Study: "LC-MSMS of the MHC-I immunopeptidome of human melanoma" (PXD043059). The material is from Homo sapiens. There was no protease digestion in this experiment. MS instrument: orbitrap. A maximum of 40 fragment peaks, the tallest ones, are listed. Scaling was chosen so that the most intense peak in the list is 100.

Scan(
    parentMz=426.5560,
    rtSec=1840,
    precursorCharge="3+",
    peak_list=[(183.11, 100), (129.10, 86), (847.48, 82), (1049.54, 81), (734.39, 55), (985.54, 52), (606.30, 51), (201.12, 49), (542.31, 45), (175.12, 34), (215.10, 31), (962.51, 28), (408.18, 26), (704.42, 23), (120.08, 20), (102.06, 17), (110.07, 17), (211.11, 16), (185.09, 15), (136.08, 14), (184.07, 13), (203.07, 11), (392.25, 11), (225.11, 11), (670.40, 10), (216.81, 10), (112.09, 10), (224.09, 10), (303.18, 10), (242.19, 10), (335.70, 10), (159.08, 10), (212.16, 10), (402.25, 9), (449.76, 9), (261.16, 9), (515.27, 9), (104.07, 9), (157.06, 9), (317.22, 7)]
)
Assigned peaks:
102.06: a(1)
112.09: immonium R-NH3
175.12: y(1)
201.12: a(2)
203.07: internal-SD
211.11: b(2)-H2O
242.19: internal-LK
303.18: y(2)
402.25: y(3)
542.31: y(5)-CH4SO
606.30: y(5)
670.40: y(6)-CH4SO
734.39: y(6)
847.48: y(7)
962.51: y(8)
985.54: y(9)-CH4SO
1049.54: y(9)
Assignment: EVSDLKGM[Oxidation]VQR
Est. probability: 99%
Mods: oxidation on M8
Chemical formula: C52H92N16O19S
Theoretical neutral mass: 1276.6445 Da
Matched intensity: 55%
Cleavages seen: 8 of 10
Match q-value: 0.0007
Source protein: Zinc finger protein with KRAB and SCAN domains 5 (ZKSCAN5, Q9Y2L8)
Residues whose order the peaks leave open: E1-V2, G7-M8